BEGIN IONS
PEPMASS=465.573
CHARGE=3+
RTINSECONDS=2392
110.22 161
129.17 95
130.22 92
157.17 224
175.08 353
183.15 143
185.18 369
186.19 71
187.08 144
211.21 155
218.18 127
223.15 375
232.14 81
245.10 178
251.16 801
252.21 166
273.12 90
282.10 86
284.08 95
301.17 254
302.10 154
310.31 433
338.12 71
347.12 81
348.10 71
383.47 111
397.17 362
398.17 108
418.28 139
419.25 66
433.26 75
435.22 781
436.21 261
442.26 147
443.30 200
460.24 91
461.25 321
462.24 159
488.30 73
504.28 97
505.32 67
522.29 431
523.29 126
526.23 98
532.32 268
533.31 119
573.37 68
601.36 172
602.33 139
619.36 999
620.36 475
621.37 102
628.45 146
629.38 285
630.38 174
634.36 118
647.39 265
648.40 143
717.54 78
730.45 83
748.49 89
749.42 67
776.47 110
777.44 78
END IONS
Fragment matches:
- y1 +R, 175.08
- y2 +Y, 338.12
- y3 +P, 435.22
- y3^2, 218.18
- y4 +S, 522.29
- y5 +P, 619.36
- y5^2, 310.31
- b2 +HL, 251.16
- b4 +PL, 461.25
- b5 +A, 532.32
- b6 +D, 647.39
- b7 +E, 776.47
- b4-H2O, 443.30
- a2, 223.15
- a4, 433.26
- y4-H2O or a5, 504.28
- y11^2 or b6-H2O, 629.38
- y3 M+1, 436.21
- y4 M+1, 523.29
- b5 M+1, 533.31
- y5 M+1, 620.36
- b6 M+1, 648.40
Sequences that fit: {"HLPLADEPSPYR": "high"}
Modifications: none; Formula: C63H95N17O19; Theoretical neutral mass: 1393.6990 Da; Backbone bonds with an ion: 9 of 11; Precursor neutral mass: 1393.697 Da

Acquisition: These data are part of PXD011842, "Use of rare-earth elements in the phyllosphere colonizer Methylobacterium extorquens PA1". Origin (species): Methylorubrum extorquens PA1. The sample: strain: PA1; material: bacterial cells. Digest: trypsin. The measurements used Orbitrap Fusion as the mass spectrometer and HCD for fragmentation. MS2 resolution: low (0.5 m/z tolerance).